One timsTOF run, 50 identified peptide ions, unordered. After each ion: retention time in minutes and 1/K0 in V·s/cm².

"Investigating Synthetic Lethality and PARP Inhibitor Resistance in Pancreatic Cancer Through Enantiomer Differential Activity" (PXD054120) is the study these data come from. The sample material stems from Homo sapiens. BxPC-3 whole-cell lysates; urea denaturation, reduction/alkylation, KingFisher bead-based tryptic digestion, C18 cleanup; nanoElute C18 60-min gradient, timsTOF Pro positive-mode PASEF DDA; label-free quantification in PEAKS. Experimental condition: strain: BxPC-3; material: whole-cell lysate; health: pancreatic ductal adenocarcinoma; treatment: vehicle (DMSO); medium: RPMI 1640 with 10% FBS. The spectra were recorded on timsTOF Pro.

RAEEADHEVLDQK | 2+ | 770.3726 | 13.3 min | 1.019
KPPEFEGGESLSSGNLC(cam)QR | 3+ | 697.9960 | 26.3 min | 0.874
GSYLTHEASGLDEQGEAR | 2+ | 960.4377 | 23.5 min | 1.134
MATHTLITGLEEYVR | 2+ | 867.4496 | 41.0 min | 1.112
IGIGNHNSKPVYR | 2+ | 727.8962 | 15.2 min | 1.032
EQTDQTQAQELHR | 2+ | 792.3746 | 13.7 min | 1.026
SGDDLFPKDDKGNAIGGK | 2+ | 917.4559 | 23.2 min | 1.101
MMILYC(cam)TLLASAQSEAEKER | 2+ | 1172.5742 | 47.5 min | 1.343
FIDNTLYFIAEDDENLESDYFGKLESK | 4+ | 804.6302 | 57.4 min | 1.002
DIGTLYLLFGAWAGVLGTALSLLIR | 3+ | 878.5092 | 59.1 min | 1.173
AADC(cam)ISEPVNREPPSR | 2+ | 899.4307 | 19.4 min | 1.076
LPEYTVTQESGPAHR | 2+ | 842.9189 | 22.7 min | 1.083
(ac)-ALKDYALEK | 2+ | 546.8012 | 29.6 min | 0.896
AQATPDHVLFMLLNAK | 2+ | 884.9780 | 49.2 min | 1.138
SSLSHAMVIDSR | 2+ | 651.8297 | 22.1 min | 0.961
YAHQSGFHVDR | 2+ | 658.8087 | 13.5 min | 0.931
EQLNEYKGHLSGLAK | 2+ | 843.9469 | 22.3 min | 1.110
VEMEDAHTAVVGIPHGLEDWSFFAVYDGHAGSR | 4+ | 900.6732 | 48.9 min | 1.114
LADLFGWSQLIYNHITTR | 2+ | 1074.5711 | 56.3 min | 1.309
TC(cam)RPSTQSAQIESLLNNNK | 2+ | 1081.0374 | 29.8 min | 1.187
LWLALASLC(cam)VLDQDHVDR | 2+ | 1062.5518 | 53.5 min | 1.276
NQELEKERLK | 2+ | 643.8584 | 13.9 min | 0.948
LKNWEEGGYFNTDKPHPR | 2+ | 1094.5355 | 23.3 min | 1.210
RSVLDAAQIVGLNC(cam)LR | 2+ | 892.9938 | 42.6 min | 1.118
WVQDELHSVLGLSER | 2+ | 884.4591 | 42.1 min | 1.144
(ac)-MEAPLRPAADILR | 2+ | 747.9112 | 42.8 min | 1.037
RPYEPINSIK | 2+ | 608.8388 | 20.0 min | 0.934
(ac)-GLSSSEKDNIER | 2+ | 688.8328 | 23.8 min | 1.025
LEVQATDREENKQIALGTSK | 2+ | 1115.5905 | 22.7 min | 1.187
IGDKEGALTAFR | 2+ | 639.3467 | 25.4 min | 0.942
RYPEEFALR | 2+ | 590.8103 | 26.3 min | 0.915
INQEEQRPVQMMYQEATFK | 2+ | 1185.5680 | 34.1 min | 1.276
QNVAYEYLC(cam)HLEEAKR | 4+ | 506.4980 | 34.9 min | 0.784
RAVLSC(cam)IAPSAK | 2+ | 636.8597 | 21.6 min | 0.948
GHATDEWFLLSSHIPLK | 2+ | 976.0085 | 43.1 min | 1.246
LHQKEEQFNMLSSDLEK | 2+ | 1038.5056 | 28.4 min | 1.178
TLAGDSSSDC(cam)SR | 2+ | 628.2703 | 7.7 min | 0.886
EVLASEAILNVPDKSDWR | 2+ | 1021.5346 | 40.1 min | 1.273
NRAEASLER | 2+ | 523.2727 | 11.4 min | 0.852
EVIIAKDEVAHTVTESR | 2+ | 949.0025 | 25.1 min | 1.160
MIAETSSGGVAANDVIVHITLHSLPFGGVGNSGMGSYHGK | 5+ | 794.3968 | 46.3 min | 1.035
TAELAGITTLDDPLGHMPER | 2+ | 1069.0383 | 42.7 min | 1.287
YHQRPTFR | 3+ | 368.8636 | 11.0 min | 0.729
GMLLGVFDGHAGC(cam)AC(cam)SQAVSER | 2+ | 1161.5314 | 36.9 min | 1.263
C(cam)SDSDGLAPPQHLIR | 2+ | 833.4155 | 27.4 min | 1.062
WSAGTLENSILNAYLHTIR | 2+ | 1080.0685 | 54.6 min | 1.347
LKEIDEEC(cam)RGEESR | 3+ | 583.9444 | 14.5 min | 0.822
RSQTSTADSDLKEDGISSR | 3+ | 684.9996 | 16.5 min | 0.929
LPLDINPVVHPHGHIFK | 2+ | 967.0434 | 33.1 min | 1.184
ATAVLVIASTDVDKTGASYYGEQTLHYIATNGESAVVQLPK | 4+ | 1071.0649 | 51.8 min | 1.262